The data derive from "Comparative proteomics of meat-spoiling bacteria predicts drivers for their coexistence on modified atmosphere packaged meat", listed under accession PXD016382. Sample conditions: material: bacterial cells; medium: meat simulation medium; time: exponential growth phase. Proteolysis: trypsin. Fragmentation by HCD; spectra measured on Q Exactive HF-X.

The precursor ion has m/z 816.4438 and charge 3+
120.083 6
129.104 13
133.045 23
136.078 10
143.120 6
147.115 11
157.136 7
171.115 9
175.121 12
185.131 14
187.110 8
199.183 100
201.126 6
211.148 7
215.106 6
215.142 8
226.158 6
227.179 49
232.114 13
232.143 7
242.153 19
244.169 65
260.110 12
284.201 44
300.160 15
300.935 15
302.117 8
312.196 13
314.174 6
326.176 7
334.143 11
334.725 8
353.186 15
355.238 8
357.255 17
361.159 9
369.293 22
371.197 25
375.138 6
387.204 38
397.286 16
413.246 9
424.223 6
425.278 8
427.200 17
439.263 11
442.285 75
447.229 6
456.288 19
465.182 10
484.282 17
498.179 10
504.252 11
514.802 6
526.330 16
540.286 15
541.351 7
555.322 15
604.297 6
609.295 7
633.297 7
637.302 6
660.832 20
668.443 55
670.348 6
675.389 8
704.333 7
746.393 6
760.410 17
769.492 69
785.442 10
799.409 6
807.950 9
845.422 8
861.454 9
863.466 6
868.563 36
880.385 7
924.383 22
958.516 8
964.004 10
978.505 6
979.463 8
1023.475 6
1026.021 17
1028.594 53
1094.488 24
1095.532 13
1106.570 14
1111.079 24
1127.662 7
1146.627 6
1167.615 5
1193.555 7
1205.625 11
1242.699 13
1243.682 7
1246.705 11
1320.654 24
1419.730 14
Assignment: LLGIAEEHN(+0.98)GAVDVC(+57.02)VTPTLLPK - high, 98%
Share of listed intensity explained: 62%; Bond coverage: 17 of 22; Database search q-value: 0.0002
Assigned peaks: y1 at 147.115, y2 at 244.169, y3 at 357.255, y6 at 668.443, y6++ at 334.725, y7 at 769.492, y8 at 868.563, y9 at 1028.594, y9++ at 514.802, y10 at 1127.662, y11 at 1242.699, y16++ at 861.454, y19++ at 1026.021, y21++ at 1111.079, y22++ at 1167.615, b2 at 227.179, b3 at 284.201, b4 at 397.286, b8 at 863.466, b9 at 978.505, b11 at 1106.570, b12 at 1205.625, b13 at 1320.654, b13++ at 660.832, b14 at 1419.730, y1-H2O at 129.104, y2-H2O at 226.158, a2 at 199.183, a4 at 369.293, LG-CO internal at 143.120, IA-CO internal at 157.136, LG internal at 171.115, IA internal at 185.131, VD-CO internal at 187.110, VT internal at 201.126, LP internal at 211.148, VD internal at 215.106, TL internal at 215.142, VC(+57.02)-CO internal at 232.114, GIA internal at 242.153, VC(+57.02) internal at 260.110, TPT internal at 300.160, PTL internal at 312.196, IAE internal at 314.174, LGIA internal at 355.238, C(+57.02)VT internal at 361.159, GIAE internal at 371.197, DVC(+57.02) internal at 375.138, TPTL internal at 413.246, PTLL internal at 425.278, imm C(cam) at 133.045